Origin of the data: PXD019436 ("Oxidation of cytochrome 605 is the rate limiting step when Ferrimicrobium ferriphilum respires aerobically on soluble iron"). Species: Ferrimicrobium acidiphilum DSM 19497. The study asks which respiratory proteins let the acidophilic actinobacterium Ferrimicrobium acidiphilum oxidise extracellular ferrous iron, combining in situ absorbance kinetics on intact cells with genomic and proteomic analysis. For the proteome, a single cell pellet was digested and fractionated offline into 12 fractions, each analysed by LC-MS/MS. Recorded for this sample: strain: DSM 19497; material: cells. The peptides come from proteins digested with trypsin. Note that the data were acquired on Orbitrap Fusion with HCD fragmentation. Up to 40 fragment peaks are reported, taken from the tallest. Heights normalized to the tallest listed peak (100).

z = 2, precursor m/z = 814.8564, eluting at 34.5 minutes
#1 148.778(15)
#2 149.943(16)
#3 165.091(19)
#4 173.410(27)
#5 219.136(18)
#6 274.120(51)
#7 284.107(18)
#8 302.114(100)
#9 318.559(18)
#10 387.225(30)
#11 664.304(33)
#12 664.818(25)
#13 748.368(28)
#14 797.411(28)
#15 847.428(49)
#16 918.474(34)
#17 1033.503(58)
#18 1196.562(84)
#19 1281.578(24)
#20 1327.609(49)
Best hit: DWMYDAVHDSYVK [0.99]
Error: +0.3 ppm
Share of listed intensity explained: 70%
Bonds covered: 6 of 12
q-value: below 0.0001
Species: Ferrimicrobium acidiphilum
Observed mass: 1627.698 Da
Order taken from the database: D1-W2, H8-K13
Interpreted peaks:
a2 274.12
b2-H2O 284.11
b2 302.11
y11^2 664.30
y6 748.37
y7 847.43
y8 918.47
y9 1033.50
y10 1196.56
y11 1327.61